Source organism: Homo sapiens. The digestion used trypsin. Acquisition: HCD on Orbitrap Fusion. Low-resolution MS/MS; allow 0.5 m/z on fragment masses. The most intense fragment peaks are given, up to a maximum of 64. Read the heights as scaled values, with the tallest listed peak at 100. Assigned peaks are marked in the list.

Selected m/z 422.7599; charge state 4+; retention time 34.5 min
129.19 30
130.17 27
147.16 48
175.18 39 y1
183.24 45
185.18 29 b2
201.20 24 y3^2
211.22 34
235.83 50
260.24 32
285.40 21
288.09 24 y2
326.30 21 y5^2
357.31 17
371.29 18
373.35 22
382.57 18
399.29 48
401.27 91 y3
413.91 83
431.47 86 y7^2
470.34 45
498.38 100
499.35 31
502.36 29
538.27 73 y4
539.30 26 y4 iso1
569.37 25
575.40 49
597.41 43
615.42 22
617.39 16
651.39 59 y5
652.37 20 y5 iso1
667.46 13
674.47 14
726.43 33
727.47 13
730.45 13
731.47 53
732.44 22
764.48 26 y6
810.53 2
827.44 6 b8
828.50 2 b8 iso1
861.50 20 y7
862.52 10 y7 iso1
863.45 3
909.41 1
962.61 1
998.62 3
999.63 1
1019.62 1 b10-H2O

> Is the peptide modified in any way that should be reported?
No, none.

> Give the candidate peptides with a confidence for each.
AIEKADAKPLLHILR
Posterior probability: 0.99

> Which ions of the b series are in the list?
b2 and b8.

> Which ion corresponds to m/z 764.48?
That peak, m/z 764.48, is y6: the last 6 residues (LLHILR), charge 1+.

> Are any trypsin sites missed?
Missed sites: 1, after K4.